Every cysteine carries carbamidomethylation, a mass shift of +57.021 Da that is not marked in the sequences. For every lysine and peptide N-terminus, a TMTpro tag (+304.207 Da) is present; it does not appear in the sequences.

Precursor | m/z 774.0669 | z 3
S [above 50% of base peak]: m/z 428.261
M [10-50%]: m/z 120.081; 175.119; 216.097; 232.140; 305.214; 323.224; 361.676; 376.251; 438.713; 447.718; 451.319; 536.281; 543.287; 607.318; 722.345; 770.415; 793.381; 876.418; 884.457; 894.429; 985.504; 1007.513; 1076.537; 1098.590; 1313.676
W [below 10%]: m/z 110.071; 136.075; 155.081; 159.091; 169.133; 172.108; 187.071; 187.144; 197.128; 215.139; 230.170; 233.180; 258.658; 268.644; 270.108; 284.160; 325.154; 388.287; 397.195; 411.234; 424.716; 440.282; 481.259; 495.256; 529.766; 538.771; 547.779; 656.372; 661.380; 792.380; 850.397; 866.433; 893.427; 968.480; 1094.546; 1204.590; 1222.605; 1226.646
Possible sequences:
* ACADATLSQITNNIDPVGR - 99%
Mods: only the fixed ones
Chemical formula: C90[13C]7H163N27[15N]2O34S
Monoisotopic mass: 2319.1813 Da
Error: -1.1 ppm
Intensity explained: 70%
Bonds covered: 17 of 18
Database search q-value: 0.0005
Protein: Guanine nucleotide-binding protein G(I)/G(S)/G(T) subunit beta-1 (GNB1, P62873)
Location: 24-42
Species: Homo sapiens
Precursor neutral mass: 2319.179 Da
Residues whose order the peaks leave open: P16-V17
Annotated peaks: 175.119 y1 | 232.140 y2 | 428.261 y4 | 543.287 y5 | 656.372 y6 | 770.415 y7 | 884.457 y8 | 985.504 y9 | 1098.590 y10 | 1226.646 y11 | 1313.676 y12 | 376.251 b1 | 536.281 b2 | 607.318 b3 | 722.345 b4 | 793.381 b5 | 894.429 b6 | 1007.513 b7 | 1094.546 b8 | 1222.605 b9 | 411.234 y4-NH3 | 968.480 y9-NH3 | 876.418 b6-H2O | 1076.537 b8-H2O | 1204.590 b9-H2O | 866.433 a6 | 169.133 int(PV-CO) | 187.071 int(AD) | 187.144 int(TL-CO) | 197.128 int(PV) | 215.139 int(TL) | 216.097 int(SQ) | 305.214 whole tag

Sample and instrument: Sample: Homo sapiens. Digested with trypsin. The peptide ions were fragmented by HCD; the mass spectrometer was Orbitrap Exploris 480.